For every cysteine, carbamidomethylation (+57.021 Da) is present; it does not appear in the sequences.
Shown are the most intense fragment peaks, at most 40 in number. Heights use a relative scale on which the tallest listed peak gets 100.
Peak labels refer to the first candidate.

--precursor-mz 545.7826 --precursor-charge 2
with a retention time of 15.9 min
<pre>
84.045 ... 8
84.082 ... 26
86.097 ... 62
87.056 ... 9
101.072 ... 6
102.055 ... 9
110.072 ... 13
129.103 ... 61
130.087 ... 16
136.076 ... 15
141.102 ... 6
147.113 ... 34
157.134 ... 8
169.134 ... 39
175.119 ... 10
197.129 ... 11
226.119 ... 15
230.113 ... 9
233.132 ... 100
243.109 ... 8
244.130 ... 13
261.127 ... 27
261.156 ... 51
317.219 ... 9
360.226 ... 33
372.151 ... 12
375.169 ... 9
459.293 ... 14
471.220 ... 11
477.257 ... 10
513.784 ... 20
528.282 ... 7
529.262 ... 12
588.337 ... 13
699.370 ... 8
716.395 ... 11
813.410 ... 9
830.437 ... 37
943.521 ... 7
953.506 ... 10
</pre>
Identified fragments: y1 at 147.113 | y2 at 261.156 | y3 at 360.226 | y4 at 459.293 | y5 at 588.337 | y6 at 716.395 | y8 at 943.521 | b2 at 261.127 | b3 at 375.169 | y1-H2O at 129.103 | y1-NH3 at 130.087 | y2-NH3 at 244.130 | y6-NH3 at 699.370 | b2-CH4SO at 197.129 | a2 at 233.132 | precursor-CH4SO++ at 513.784 | int NQ at 243.109 | int NQE at 372.151 | int NQEV at 471.220 | immonium E-H2O at 84.045 | immonium K-NH3 at 84.082 | immonium L/I at 86.097 | immonium N at 87.056 | immonium Q at 101.072 | immonium E at 102.055
Candidate: M[+15.9949]LNQEVVNK
Est. probability: 0.99
Competing matches: n/a
PTMs: oxidation on M1; Formula: C45H79N13O16S; Mass error: +1.7 ppm; Explained intensity: 73%; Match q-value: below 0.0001; Protein: Ferritin (ftnA, A0A6L9JW57); Residues: 1-9; Protein's organism: Photorhabdus laumondii; Observed mass: 1089.551 Da

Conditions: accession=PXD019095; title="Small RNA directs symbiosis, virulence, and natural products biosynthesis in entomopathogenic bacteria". Source organism: Photorhabdus laumondii. Cell pellets lysed in deoxycholate buffer, reduced with TCEP, alkylated with chloroacetamide, trypsin digested, desalted on C18 spin columns; nanoLC C18 30 min gradient on Q Exactive Plus, label-free quantification. Enzymatic digestion was performed using trypsin.